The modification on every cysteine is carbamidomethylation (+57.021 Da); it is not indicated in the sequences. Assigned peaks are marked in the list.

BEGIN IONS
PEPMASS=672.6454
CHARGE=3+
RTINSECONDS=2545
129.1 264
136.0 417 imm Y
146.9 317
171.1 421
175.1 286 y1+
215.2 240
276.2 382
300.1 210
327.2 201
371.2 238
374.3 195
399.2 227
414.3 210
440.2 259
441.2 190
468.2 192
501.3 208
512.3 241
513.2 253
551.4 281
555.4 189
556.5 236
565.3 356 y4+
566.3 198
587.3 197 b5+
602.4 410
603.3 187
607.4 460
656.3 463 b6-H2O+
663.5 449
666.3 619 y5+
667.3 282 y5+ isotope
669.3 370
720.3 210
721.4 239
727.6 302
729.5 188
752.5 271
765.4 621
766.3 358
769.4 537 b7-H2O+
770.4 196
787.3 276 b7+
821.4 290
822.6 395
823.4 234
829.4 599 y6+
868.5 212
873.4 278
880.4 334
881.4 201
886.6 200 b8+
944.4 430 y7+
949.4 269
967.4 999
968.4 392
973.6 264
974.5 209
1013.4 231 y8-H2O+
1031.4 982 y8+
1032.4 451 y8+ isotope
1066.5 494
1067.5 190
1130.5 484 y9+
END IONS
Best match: TDIEQSIVVSDYTQM(+15.99)DR - very strong, 99%
Precursor mass error: -0.5 ppm
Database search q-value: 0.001
Residues the ladder does not order: T1-Q5, S6-I7, Q14-D16

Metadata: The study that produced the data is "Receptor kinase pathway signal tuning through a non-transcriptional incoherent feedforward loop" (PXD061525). The sample under study is from Arabidopsis thaliana. Conditions of this sample: treatment: CLE45 peptide; material: roots; dose: 20 nM; time: 3 h treatment; extract: anti-GFP immunoprecipitate, gel lane 15-250 kDa. Proteins were subjected to digestion with trypsin. The instrument used was Orbitrap Fusion. Fragment tolerance: 0.5 m/z.